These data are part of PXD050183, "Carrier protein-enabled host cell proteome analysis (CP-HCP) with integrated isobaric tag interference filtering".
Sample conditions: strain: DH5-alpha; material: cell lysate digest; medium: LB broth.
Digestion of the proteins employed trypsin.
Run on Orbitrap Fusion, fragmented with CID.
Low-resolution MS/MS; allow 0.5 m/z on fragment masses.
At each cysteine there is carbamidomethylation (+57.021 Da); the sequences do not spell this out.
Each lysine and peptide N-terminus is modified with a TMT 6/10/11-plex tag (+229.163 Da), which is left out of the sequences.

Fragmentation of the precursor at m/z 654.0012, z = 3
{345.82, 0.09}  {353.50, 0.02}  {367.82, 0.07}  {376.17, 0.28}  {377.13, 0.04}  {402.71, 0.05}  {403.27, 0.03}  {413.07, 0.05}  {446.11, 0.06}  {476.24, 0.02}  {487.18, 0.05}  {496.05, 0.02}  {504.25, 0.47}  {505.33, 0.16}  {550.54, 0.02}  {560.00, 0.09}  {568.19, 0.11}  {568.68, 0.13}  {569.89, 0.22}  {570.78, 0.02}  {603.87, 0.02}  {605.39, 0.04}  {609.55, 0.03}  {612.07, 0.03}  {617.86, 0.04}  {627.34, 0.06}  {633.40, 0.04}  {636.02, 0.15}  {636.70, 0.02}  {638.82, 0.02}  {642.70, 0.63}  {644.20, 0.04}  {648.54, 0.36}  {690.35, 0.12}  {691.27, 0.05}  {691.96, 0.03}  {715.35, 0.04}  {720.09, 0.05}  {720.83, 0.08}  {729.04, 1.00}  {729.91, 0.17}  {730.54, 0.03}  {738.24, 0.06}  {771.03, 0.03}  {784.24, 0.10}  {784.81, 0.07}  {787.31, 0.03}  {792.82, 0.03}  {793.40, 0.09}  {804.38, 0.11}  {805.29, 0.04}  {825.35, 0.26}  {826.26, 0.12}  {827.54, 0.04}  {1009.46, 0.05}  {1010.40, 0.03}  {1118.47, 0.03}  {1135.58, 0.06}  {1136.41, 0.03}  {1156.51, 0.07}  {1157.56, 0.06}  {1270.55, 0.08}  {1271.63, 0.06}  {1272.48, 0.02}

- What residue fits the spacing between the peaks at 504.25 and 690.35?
  Observed 186.10, residue mass 186.08, matched to tryptophan (W).

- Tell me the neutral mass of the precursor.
  1958.982 Da, the result of (m/z minus 1.00728) times 3.

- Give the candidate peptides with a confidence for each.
  AYNCSPSFNWQK (99%)

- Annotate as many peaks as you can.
    345.82 y3(2+)
  376.17 y1
  377.13 y1 M+1
  402.71 y4(2+)
  476.24 y5(2+)
  504.25 y2
  568.68 y7(2+)
  569.89 b8-H2O(2+)
  636.02 b9(2+)
  690.35 y3
  691.27 y3 M+1
  691.96 y9(2+)
  729.04 b10(2+)
  738.24 b4
  784.24 b11-H2O(2+) or b11-NH3(2+)
  792.82 b11(2+)
  804.38 y4
  805.29 y4 M+1
  825.35 b5
  826.26 b5 M+1
  1009.46 b7
  1010.40 b7 M+1
  1135.58 y7
  1136.41 y7 M+1
  1156.51 b8
  1157.56 b8 M+1
  1270.55 b9
  1271.63 b9 M+1